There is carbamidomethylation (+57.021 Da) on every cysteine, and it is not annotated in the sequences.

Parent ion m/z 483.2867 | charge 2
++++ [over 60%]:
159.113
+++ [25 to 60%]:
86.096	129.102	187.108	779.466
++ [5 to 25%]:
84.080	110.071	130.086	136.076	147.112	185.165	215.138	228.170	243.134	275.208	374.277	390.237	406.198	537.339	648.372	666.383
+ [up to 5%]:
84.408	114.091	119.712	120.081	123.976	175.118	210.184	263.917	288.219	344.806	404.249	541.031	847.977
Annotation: 84.080 imm(K-NH3) | 86.096 imm(L/I) | 129.102 y1-H2O | 130.086 y1-NH3 | 136.076 imm(Y) | 147.112 y1 | 159.113 a2 | 187.108 b2 | 215.138 internal-IE-CO | 228.170 internal-VK | 243.134 internal-IE | 275.208 y2 | 374.277 y3 | 390.237 y6 2+ | 406.198 internal-IEY | 537.339 y4 | 648.372 y5-H2O | 666.383 y5 | 779.466 y6
Proposed sequence: SVIEYVKK (0.99)
Modifications: none
Formula: C45H76N10O13
Mass error: -0.5 ppm
Cleavages seen: 6 of 7
Stretches of unproven order: S1-V2

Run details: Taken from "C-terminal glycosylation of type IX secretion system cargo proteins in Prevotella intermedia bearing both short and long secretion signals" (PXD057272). Sample: Prevotella intermedia ATCC 25611 = DSM 20706. The sample: strain: ATCC 25611; medium: brain-heart infusion and tryptic soy broth with hemin, vitamin K and cysteine; time: 24 h growth. Protein digestion was performed with trypsin. Spectrometer: Orbitrap Fusion Lumos.